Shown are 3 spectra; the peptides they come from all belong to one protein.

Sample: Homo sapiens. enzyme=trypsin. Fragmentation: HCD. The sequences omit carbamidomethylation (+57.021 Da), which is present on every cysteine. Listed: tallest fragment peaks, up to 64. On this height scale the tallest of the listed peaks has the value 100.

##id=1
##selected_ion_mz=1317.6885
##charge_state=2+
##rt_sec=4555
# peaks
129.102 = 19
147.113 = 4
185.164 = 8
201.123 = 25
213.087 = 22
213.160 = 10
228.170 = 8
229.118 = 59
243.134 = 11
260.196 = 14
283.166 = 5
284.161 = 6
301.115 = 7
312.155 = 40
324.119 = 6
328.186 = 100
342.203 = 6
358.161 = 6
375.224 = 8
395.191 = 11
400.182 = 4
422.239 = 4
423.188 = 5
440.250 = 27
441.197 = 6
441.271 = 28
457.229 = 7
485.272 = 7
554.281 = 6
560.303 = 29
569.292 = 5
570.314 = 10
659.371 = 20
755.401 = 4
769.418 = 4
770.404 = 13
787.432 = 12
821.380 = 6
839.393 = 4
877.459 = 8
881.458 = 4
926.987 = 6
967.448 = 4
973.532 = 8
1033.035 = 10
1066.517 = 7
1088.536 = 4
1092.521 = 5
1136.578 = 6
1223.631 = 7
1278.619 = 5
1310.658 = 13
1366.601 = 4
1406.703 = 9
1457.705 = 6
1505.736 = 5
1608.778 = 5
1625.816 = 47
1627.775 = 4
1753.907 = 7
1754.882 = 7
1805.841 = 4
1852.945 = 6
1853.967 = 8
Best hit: DLVIEPDVKPAFSSYSVQVGQDLK, 99%
Peak labels: 328.186 b3, 229.118 b2, 1625.816 y15, 312.155 PDV internal, 560.303 y5, 441.271 b4, 440.250 PDVK internal, 201.123 a2, 213.087 PD internal, 659.371 y6, 129.102 y1-H2O, 260.196 y2, 770.404 y7-NH3, 1310.658 y12, 787.432 y7, 243.134 IE internal, 213.160 LV internal, 570.314 b5, 1033.035 y19^2+, 877.459 y16^2+, 973.532 y9, 375.224 y3, 228.170 VK internal, 185.164 LV-CO internal, 1753.907 y16, 1223.631 y11, 301.115 GQD internal, 485.272 y4-H2O, 342.203 VIE internal, 441.197 EPDV internal, 926.987 y17^2+, 1608.778 y15-NH3, 769.418 y7-H2O, 147.113 y1, 400.182 VGQD internal, 881.458 b8, 1088.536 y20-H2O^2+

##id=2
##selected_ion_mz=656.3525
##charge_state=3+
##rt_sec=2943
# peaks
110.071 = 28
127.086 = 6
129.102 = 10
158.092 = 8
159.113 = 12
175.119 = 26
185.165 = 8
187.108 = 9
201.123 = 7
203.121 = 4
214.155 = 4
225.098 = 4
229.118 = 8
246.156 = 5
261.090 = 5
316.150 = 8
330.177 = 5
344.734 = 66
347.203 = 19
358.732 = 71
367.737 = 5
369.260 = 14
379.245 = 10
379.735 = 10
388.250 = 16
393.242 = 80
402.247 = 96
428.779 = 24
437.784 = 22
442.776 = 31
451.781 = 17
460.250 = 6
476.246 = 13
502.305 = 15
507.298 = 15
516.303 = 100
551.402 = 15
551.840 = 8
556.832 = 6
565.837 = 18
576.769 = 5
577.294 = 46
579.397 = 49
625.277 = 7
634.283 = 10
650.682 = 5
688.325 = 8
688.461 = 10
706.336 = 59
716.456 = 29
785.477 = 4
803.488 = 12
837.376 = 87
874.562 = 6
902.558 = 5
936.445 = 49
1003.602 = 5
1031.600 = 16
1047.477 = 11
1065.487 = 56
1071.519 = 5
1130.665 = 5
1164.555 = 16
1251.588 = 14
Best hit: LVRPLHSVEVMETETAR, 99%
Peak labels: 516.303 b9^2+, 402.247 b7^2+, 837.376 y7, 393.242 b7-H2O^2+, 358.732 b6^2+, 706.336 y6, 1065.487 y9, 579.397 b5, 936.445 y8, 577.294 y5, 442.776 b8-H2O^2+, 716.456 b6, 110.071 immonium H, 175.119 y1, 347.203 y3, 565.837 b10^2+, 451.781 b8^2+, 1164.555 y10, 1031.600 b9, 507.298 b9-H2O^2+, 551.402 a5, 1251.588 y11, 369.260 b3, 476.246 y4, 159.113 SV-CO internal, 803.488 b7, 1047.477 y9-H2O, 688.461 a6, 187.108 SV internal, 688.325 y6-H2O, 158.092 y1-NH3, 185.165 a2, 316.150 SVE internal, 229.118 VE internal, 201.123 VE-CO internal, 556.832 b10-H2O^2+, 874.562 a8, 1003.602 a9, 246.156 y2, 330.177 y3-NH3, 902.558 b8, 1130.665 b10, 261.090 ME internal, 785.477 b7-H2O, 225.098 HS internal

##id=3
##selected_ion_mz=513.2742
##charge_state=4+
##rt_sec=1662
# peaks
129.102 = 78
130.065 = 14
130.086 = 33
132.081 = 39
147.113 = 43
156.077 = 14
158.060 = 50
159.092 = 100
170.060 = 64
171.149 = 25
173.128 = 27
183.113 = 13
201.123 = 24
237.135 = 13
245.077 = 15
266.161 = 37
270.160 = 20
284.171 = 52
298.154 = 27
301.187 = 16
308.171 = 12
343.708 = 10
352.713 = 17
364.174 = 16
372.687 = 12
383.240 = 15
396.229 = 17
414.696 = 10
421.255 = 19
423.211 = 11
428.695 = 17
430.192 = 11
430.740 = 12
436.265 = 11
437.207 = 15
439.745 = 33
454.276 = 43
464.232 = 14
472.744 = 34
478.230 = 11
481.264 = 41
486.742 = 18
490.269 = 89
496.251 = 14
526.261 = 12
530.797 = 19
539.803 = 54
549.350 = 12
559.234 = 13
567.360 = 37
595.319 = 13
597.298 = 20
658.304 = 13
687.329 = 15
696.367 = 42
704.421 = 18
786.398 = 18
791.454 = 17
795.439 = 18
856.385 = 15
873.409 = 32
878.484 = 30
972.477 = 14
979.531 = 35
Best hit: WKKGEDEVVTSSHLAVHK, 99%
Peak labels: 159.092 immonium W, 490.269 y9^2+, 129.102 y1-H2O, 539.803 y10^2+, 284.171 y2, 147.113 y1, 454.276 y4, 481.264 y9-H2O^2+, 567.360 y5, 266.161 y2-H2O, 979.531 y9, 439.745 y8^2+, 130.086 y1-NH3, 873.409 b7, 878.484 y8, 298.154 b2-NH3, 173.128 VT-CO internal, 201.123 VT internal, 530.797 y10-H2O^2+, 421.255 HLAV internal, 486.742 b8^2+, 704.421 y6, 396.229 y7^2+, 352.713 y6^2+, 791.454 y7, 428.695 b7-NH3^2+, 364.174 b6-NH3^2+, 437.207 b7^2+, 383.240 y3, 245.077 ED internal, 856.385 b7-NH3, 972.477 b8, 183.113 VT-H2O internal, 237.135 VH internal, 430.740 y8-H2O^2+, 308.171 AVH internal, 372.687 b6^2+, 430.192 KGED internal, 436.265 y4-H2O, 478.230 b8-NH3^2+

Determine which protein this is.
Titin (TTN, Q8WZ42).